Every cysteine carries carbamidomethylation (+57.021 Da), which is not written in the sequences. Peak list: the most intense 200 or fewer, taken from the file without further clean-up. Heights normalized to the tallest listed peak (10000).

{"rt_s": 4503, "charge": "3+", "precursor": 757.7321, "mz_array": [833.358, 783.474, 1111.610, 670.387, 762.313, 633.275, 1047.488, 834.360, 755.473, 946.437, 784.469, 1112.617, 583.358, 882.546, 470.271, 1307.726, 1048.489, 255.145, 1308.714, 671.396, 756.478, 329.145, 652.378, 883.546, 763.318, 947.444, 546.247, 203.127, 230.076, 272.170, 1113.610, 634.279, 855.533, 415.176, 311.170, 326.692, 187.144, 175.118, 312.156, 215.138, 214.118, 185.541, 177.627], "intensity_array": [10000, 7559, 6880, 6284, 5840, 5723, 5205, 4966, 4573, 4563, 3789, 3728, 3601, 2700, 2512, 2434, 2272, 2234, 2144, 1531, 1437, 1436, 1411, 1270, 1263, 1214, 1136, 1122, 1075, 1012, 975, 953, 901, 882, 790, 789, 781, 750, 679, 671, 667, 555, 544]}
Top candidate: RDVVLSIVNDLTIAESNCPR
How sure: almost certain
Alternatives: none
PTMs: only the fixed ones; Precursor mass error: +2.5 ppm; Bond coverage: 14 of 19; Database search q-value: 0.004; Source protein: Collagen alpha-3(VI) chain (COL6A3, P12111); Position in protein: 2422-2441; Specificity: one end was not made by the enzyme; Order not fixed by the main ion series: R1-V4, N9-D10, N17-C18
Fragment ions: y1+ 175.12, y2+ 272.17, y4+ 546.25, y5+ 633.28, y6+ 762.31, y7+ 833.36, y8+ 946.44, y9+ 1047.49, b4+ 470.27, b5+ 583.36, b6+ 670.39, b7+ 783.47, b8+ 882.55, b10+ 1111.61, y2-NH3+ 255.15, y3-NH3+ 415.18, b6-H2O+ 652.38, b6-H2O++ 326.69, b12-H2O+ 1307.73, a7+ 755.47, LT-CO internal 187.14, VN internal 214.12, LT internal 215.14, ND internal 230.08, VND internal 329.15, y5+ isotope 634.28, b6+ isotope 671.40, a7+ isotope 756.48, y6+ isotope 763.32, y7+ isotope 834.36, b8+ isotope 883.55, y8+ isotope 947.44, y9+ isotope 1048.49, b10+ isotope 1112.62

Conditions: The sample was prepared from Homo sapiens. Recorded for this sample: material: skin, inner arm (sun-protected); extract: insoluble ECM fraction (CNBr digest). Digest: trypsin. Instrument of acquisition: LTQ Orbitrap Velos.